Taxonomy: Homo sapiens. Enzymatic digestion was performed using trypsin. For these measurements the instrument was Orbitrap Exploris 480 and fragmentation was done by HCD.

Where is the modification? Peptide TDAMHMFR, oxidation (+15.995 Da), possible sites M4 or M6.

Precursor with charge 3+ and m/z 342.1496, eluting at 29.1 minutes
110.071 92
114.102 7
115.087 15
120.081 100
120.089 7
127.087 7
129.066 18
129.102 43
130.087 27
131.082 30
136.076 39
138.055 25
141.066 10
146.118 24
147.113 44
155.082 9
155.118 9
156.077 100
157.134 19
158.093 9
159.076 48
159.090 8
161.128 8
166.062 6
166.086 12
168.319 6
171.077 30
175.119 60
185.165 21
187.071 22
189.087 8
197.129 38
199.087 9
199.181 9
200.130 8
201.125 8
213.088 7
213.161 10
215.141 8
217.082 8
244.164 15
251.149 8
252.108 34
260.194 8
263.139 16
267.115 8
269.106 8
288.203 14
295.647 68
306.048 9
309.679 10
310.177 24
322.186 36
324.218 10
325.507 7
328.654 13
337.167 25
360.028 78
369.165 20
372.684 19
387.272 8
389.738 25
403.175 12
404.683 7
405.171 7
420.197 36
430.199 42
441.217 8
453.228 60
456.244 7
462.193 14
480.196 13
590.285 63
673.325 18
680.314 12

M4 accounts for y_4(2+) at 295.647, y_3 at 453.228 and y_4 at 590.285, which M6 cannot do. M4 is the site: TDAM[Oxidation]HMFR.

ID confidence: firm
Peak assignments:
175.119,y_1
322.186,y_2
453.228,y_3
590.285,y_4
295.647,y_4(2+)
369.165,y_5(2+)
404.683,y_6(2+)
462.193,y_7(2+)
217.082,b_2
158.093,y_1-17
673.325,y_5-64
337.167,y_5-64(2+)
372.684,y_6-64(2+)
430.199,y_7-64(2+)
189.087,a_2
110.071,imm H
120.081,imm F